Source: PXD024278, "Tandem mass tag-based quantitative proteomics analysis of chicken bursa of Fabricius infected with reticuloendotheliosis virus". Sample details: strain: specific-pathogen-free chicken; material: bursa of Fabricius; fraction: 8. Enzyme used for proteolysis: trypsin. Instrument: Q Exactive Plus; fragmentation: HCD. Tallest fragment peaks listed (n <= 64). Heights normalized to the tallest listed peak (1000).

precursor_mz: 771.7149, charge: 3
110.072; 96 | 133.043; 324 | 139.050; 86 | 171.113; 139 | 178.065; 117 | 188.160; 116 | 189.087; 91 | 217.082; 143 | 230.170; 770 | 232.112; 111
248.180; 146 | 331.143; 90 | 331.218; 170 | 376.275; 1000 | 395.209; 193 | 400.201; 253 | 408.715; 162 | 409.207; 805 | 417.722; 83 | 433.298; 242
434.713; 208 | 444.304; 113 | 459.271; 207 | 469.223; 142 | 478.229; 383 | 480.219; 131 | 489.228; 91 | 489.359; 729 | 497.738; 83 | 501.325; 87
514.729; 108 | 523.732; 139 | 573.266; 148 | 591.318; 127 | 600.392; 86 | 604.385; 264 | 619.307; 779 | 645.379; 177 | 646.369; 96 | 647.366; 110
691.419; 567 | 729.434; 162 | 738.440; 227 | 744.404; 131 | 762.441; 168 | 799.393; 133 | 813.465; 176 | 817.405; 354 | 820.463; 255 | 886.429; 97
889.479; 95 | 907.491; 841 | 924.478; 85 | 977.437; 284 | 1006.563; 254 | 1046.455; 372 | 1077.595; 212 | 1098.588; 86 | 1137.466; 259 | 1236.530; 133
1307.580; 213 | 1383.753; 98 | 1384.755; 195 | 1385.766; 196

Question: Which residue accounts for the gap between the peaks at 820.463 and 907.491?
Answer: The gap equals 87.028 and corresponds to serine (S), which has a residue mass of 87.032.

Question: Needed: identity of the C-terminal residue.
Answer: Lysine, symbol K.

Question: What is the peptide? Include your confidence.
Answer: [TMT6plex]-TQC[Carbamidomethyl]PTC[Carbamidomethyl]C[Carbamidomethyl]VAVSESDLK[TMT6plex]
Conf.: almost certain

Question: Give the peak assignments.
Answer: 133.043 immonium C(cam) | 171.113 internal-VA | 189.087 internal-SE-CO | 217.082 internal-SE | 230.170 cleaved tag | 331.143 internal-C[Carbamidomethyl]VA | 331.218 b(1) | 376.275 y(1) | 459.271 b(2) | 489.359 y(2) | 591.318 a(3) | 604.385 y(3) | 619.307 b(3) | 691.419 y(4) | 799.393 y(12)(2+) | 817.405 b(5) | 820.463 y(5) | 889.479 y(6)-H2O | 907.491 y(6) | 977.437 b(6) | 1006.563 y(7) | 1077.595 y(8) | 1137.466 b(7) | 1236.530 b(8) | 1307.580 b(9)

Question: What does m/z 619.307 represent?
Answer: The signal at m/z 619.307 corresponds to b(3), namely the first 3 residues (TQC), charge 1+.

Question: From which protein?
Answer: RING-type E3 ubiquitin transferase (RAD18, A0A8V0Z470), residues 61 to 76; number of other genes with the same peptide: 1.

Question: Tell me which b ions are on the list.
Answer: b1, b2, b3, b5, b6, b7, b8 and b9.

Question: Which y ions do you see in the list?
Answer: y1, y2, y3, y4, y5, y6, y7, y8 and y12.